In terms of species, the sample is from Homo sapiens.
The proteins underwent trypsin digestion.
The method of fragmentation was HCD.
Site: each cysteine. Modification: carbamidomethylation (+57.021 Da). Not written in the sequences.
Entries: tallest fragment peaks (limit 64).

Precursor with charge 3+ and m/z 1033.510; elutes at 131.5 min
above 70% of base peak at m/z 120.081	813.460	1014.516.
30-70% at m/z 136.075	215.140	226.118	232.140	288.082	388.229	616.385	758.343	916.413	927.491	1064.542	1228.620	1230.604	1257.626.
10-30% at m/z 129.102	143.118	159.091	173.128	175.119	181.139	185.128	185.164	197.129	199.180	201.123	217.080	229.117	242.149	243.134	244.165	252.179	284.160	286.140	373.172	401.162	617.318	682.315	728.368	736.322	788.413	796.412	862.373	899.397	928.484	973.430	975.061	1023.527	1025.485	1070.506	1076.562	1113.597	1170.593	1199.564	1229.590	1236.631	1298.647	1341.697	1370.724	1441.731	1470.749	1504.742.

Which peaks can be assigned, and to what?
175.119  y1 +R
232.140  y2 +G
388.229  y4 +GV
813.460  y8
927.491  y9 +N
1014.516  y10 +S
1113.597  y11 +V
1228.620  y12 +D
1341.697  y13 +I
1470.749  y14 +E
226.118  b2 +PQ
682.315  b6
916.413  b8 +AY
973.430  b9 +G
1257.626  y24-H2O^2
736.322  b7-NH3
899.397  b8-NH3
173.128  internal TV-CO
201.123  internal TV
215.140  internal LE-CO
229.117  internal ID
243.134  internal LE
120.081  imm F
136.075  imm Y

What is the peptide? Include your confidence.
PQNLNDAYGPPSNFLEIDVSNPQTVGVGR
Conf.: 0.99
Competing matches: none